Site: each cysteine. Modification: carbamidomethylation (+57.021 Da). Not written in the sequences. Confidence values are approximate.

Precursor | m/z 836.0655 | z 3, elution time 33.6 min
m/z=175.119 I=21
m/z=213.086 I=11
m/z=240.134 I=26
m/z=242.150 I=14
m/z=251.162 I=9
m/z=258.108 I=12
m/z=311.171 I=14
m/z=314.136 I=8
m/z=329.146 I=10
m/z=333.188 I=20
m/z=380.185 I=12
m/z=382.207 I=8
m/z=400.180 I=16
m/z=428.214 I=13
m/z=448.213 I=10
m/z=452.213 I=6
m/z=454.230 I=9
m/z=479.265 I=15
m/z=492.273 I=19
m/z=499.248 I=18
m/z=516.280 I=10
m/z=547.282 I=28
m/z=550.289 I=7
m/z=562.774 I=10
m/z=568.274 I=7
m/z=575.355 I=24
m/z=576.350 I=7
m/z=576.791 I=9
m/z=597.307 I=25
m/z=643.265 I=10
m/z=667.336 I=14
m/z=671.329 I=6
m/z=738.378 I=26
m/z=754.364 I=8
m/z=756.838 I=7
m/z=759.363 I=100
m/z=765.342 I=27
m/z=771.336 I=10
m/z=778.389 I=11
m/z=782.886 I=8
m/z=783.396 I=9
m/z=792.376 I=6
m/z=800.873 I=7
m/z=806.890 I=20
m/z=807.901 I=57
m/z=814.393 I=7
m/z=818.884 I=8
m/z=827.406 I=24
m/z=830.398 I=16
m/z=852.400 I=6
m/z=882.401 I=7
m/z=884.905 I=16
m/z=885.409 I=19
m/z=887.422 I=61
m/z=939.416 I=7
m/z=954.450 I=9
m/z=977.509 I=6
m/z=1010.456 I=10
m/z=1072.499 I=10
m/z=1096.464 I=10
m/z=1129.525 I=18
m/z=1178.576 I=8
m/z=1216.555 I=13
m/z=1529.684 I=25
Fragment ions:
| m/z | ion |
|---|---|
| 175.119 | y1 |
| 213.086 | internal PD |
| 240.134 | internal APA |
| 242.150 | b3 |
| 258.108 | internal AAD |
| 311.171 | internal APAA |
| 314.136 | internal PDT |
| 329.146 | internal AADA |
| 333.188 | y3 |
| 380.185 | y7++ |
| 428.214 | b5 |
| 448.213 | y4 |
| 452.213 | internal PAAPD |
| 479.265 | internal PAAPAA |
| 499.248 | b6 |
| 547.282 | y5 |
| 667.336 | b8 |
| 738.378 | b9 |
| 756.838 | y16-NH3++ |
| 759.363 | y7 |
| 765.342 | y16++ |
| 830.398 | y8 |
| 884.905 | y19++ |
| 885.409 | y19++ isotope |
| 887.422 | y9 |
| 977.509 | b12 |
| 1072.499 | y11 |
| 1129.525 | y12 |
| 1216.555 | y13 |
| 1529.684 | y16 |
Candidate peptides: {"AVAADAPAAPAAPDTSGGQGAPDVDSAR": "99%"}
Monoisotopic mass: 2505.1732 Da
Error: +0.6 ppm
Matched intensity: 59%
Bonds covered: 16 of 27
Taxon: Frankia alni
Neutral mass: 2505.175 Da

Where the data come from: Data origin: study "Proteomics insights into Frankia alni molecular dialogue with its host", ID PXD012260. The sample was prepared from Frankia alni ACN14a. The digesting enzyme was trypsin. The mass spectrometer was Q Exactive.